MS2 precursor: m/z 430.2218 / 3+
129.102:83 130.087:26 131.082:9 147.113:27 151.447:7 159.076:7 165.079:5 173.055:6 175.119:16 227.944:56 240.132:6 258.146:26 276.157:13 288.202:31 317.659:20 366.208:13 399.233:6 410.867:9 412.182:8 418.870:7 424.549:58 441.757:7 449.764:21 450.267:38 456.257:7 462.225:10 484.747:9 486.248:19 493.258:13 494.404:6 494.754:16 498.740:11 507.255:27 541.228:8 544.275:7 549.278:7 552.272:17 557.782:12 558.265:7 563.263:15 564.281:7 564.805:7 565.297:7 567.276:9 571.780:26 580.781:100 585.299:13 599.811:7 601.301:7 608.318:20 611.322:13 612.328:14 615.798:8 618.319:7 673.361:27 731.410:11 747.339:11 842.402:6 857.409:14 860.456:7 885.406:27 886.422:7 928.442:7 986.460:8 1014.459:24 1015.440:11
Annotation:
ion	m/z
y1+ +K	147.113
y2+ +Q(+0.98)	276.157
y4+ +GE	462.225
y5+ +R	618.319
y6+ +L	731.410
y6++	366.208
y7+ +E	860.456
y8++ +Q	494.754
y9++ +D	552.272
y10++ +G	580.781
b9++	507.255
b10++ +Q(+0.98)	571.780
y1-H2O+	129.102
y1-NH3+	130.087
y2-H2O+	258.146
y5-NH3+	601.301
y8-NH3++	486.248
b4-NH3+	412.182
b5-NH3+	541.228
b9-NH3++	498.740
b10-NH3++	563.263
precursor-NH3+++	424.549
int(ELRG)	456.257
Likeliest peptide: KGDQELRGEQ(+0.98)K
How sure: 99%
Modifications: deamidation on Q10
Elemental formula: C52H89N17O21
Monoisotopic mass: 1287.6419 Da
Precursor error: +1.3 ppm
From protein: Cell adhesion molecule 3 (CADM3, G5BWN0)
Organism: Heterocephalus glaber
Order not fixed by the main ion series: G8-E9

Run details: The study's record names Mus musculus and Heterocephalus glaber. Sample details: extract: in-gel tryptic digest. The protease used was trypsin. Run on Orbitrap Exploris 480, fragmented with HCD.